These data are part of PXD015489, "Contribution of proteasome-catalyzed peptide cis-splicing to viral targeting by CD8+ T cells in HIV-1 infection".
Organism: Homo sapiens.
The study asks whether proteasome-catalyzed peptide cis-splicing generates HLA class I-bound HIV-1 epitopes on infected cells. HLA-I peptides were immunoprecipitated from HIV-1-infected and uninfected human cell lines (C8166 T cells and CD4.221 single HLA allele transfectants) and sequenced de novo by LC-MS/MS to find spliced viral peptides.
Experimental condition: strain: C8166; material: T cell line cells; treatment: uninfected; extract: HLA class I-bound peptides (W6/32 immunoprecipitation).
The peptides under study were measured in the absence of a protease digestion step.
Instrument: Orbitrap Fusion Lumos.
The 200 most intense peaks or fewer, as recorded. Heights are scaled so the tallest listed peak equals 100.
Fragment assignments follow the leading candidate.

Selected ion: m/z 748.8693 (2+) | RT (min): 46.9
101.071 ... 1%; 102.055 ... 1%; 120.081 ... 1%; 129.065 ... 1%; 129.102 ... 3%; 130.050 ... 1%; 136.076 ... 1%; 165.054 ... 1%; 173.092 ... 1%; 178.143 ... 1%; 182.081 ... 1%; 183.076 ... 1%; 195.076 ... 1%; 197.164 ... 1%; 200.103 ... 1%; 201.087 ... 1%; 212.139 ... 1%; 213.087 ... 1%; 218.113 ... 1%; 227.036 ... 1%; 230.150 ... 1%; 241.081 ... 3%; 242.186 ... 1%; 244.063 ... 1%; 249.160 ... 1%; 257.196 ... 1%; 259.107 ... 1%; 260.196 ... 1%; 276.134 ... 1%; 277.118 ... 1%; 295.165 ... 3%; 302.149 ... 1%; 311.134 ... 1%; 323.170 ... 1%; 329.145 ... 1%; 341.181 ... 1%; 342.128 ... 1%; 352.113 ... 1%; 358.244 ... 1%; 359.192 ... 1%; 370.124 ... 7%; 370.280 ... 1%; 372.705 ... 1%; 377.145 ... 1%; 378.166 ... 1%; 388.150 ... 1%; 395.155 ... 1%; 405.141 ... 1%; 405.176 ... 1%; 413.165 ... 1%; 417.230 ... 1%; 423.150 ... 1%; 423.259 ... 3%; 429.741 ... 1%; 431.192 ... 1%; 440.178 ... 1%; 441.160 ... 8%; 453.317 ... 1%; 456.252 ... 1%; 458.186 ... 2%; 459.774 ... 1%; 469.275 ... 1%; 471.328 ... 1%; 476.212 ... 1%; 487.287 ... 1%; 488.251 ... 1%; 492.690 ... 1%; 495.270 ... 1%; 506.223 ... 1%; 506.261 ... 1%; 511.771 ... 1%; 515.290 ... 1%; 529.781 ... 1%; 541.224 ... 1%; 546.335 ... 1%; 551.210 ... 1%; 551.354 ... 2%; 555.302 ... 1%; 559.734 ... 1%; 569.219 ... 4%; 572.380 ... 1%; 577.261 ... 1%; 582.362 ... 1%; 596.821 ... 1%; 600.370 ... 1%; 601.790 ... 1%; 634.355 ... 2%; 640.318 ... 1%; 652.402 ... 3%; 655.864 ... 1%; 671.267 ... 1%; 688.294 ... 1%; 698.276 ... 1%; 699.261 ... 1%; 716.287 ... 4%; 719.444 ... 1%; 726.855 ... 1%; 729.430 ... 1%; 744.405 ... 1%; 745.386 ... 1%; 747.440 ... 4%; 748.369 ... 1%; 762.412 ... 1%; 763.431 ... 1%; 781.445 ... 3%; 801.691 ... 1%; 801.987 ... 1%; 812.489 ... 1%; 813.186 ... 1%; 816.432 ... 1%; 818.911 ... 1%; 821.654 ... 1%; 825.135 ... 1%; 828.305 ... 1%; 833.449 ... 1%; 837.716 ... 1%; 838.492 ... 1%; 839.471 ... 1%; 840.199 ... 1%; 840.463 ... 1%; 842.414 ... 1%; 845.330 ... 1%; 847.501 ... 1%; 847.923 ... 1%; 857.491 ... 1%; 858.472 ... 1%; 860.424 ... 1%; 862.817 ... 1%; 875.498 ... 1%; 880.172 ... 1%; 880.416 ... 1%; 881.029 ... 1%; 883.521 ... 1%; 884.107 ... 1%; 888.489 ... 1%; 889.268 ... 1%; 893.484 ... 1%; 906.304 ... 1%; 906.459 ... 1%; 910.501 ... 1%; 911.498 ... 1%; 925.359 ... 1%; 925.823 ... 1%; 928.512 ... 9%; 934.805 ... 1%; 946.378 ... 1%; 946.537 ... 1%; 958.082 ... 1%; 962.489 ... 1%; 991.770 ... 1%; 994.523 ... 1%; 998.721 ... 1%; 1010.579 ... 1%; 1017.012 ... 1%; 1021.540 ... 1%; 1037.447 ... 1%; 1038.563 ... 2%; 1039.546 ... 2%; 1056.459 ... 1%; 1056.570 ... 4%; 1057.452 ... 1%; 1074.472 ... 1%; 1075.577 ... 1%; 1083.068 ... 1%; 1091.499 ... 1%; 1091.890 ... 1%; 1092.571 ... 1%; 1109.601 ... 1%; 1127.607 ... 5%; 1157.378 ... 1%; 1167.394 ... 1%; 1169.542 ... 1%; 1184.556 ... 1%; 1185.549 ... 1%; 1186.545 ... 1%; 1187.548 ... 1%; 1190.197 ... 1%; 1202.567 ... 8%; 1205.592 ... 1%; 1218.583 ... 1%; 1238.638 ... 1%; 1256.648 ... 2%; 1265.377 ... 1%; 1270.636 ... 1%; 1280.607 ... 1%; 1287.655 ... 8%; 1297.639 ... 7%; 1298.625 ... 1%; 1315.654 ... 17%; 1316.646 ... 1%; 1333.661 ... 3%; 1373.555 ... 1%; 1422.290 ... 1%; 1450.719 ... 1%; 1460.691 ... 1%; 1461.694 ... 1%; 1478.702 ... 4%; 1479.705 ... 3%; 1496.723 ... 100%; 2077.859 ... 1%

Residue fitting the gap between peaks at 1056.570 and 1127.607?
The spacing comes out at 71.037. That corresponds to alanine (A), residue mass 71.037.

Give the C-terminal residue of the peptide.
Y = tyrosine.

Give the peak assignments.
182.081 y1+, 295.165 y2+, 423.259 y3+, 551.354 y4+, 652.402 y5+, 781.445 y6+, 928.512 y7+, 1056.570 y8+, 1127.607 y9+, 1256.648 y10+, 241.081 b2+, 370.124 b3+, 441.160 b4+, 569.219 b5+, 716.287 b6+, 845.330 b7+, 946.378 b8+, 1074.472 b9+, 1202.567 b10+, 601.790 b10++, 1315.654 b11+, 763.431 y6-H2O+, 910.501 y7-H2O+, 1038.563 y8-H2O+, 1039.546 y8-NH3+, 1109.601 y9-H2O+, 555.302 y9-H2O++, 1238.638 y10-H2O+, 352.113 b3-H2O+, 423.150 b4-H2O+, 551.210 b5-H2O+, 698.276 b6-H2O+, 699.261 b6-NH3+, 828.305 b7-NH3+, 1056.459 b9-H2O+, 1184.556 b10-H2O+, 1297.639 b11-H2O+, 1298.625 b11-NH3+, 213.087 a2+, 342.128 a3+, 413.165 a4+, 541.224 a5+, 688.294 a6+, 1287.655 a11+, 1496.723 precursor+, 173.092 internal EA-CO, 183.076 internal EA-H2O, 200.103 internal AQ, 201.087 internal EA, 212.139 internal TK-H2O, 230.150 internal TK, 242.186 internal KL, 257.196 internal KK, 259.107 internal FE-H2O, 276.134 internal QF, 277.118 internal FE, 311.134 internal EAQ-H2O, 329.145 internal EAQ, 341.181 internal ETK-H2O, 358.244 internal TKK, 359.192 internal ETK, 370.280 internal KKL, 378.166 internal FET, 405.176 internal QFE, 458.186 internal EEAQ, 471.328 internal TKKL, 476.212 internal EAQF, 487.287 internal ETKK, 506.223 internal QFET, 506.261 internal FETK, 101.071 imm Q, 102.055 imm E, 120.081 imm F, 136.076 imm Y, 911.498 y7-H2O+ M+1, 1316.646 b11+ M+1

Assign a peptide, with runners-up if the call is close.
[-17.0265]-QEEAQFETKKLY
Probability: 99%

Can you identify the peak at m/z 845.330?
You are looking at b7+ at m/z 845.330, which corresponds to the first 7 residues (QEEAQFE), charge 1+.

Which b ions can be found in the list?
b2, b3, b4, b5, b6, b7, b8, b9, b10 and b11.

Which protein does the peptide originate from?
Selenoprotein F (SELENOF, O60613), residues 75 to 86.